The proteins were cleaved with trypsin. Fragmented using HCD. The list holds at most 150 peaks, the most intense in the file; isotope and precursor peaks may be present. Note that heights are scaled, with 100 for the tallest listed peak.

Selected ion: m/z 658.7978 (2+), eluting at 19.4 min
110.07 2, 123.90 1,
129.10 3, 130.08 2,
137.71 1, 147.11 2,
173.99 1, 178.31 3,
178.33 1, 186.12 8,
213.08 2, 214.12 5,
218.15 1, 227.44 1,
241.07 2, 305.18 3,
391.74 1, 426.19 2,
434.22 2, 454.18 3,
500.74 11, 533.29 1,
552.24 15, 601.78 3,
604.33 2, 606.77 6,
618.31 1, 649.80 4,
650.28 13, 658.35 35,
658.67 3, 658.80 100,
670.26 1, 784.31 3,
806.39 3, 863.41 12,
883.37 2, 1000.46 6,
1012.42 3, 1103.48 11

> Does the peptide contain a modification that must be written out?
No, none to report.

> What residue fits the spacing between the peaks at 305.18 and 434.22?
That is a gap of 129.04, so it matches glutamate (E) (residue mass 129.04).

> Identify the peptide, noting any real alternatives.
NVCHGSDAVESAK (prob. 0.99)

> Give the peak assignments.
Imm-H at 110.07, y1-H2O+ at 129.10, y1-NH3+ at 130.08, y1+ at 147.11, a2+ at 186.12, int CH-CO at 213.08, b2+ at 214.12, y2+ at 218.15, int CH at 241.07, y3+ at 305.18, a4+ at 426.19, y4+ at 434.22, b4+ at 454.18, y10++ at 500.74, y5+ at 533.29, y11++ at 552.24, y12++ at 601.78, y6+ at 604.33, parent-H2O++ at 649.80, parent-NH3++ at 650.28, parent++ at 658.80, b8+ at 784.31, y8+ at 806.39, y9+ at 863.41, b9+ at 883.37, y10+ at 1000.46, b10+ at 1012.42, y11+ at 1103.48

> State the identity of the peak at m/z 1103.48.
m/z 1103.48 = y11+; the last 11 residues (CHGSDAVESAK), charge 1+.

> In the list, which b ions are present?
b2, b4, b8, b9 and b10.